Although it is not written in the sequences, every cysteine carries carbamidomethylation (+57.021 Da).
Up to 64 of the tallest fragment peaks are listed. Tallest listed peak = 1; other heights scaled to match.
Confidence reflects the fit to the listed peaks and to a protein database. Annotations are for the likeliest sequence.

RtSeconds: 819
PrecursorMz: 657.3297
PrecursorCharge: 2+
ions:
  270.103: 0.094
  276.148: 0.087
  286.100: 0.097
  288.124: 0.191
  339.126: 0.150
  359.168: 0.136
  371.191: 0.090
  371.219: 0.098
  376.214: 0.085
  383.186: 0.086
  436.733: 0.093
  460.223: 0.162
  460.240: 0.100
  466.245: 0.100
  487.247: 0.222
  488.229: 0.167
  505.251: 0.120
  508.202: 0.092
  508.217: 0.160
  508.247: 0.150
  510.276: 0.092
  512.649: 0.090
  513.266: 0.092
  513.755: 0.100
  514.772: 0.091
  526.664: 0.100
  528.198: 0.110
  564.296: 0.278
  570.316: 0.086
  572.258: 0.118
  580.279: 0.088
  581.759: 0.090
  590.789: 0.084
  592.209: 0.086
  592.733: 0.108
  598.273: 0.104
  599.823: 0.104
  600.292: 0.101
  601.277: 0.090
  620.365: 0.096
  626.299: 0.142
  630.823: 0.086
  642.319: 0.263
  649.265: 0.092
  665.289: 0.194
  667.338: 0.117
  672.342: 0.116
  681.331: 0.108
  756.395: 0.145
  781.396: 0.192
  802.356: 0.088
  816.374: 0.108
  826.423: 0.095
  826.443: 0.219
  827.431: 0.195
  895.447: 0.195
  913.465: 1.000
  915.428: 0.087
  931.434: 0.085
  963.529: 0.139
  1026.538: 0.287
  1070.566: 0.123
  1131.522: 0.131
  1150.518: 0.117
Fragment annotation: y8 913.465 | y9 1026.538 | y10(2+) 564.296 | y5 642.319 | y4-18 487.247 | y7 826.443 | y8-18 895.447 | b3 288.124 | b5 488.229 | int. LHEQ 508.247 | y4 505.251 | b11-17 1150.518 | b7 672.342 | y11(2+) 599.823 | b3-18 270.103 | b4-18 383.186 | y3 376.214
Best match: N(+0.98)ATLSALHEQTK 99%
PTMs: deamidation on N1
Calculated mass: 1312.6623 Da
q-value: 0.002
Precursor neutral mass: 1312.645 Da
Residues the ladder does not order: A6-L7, Q10-K12

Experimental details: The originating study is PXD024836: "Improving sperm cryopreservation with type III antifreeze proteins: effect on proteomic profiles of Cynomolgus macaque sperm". Washed sperm were sonicated in lysis buffer, and protein was quantified by BCA and digested with trypsin. Peptides were separated on a 25 cm C18 column with a nanoElute UHPLC and analysed label-free on a timsTOF Pro in PASEF mode. Sample conditions: organism: Macaca fascicularis; material: sperm. The proteins were cleaved with trypsin. Tandem mass spectra were obtained on timsTOF Pro.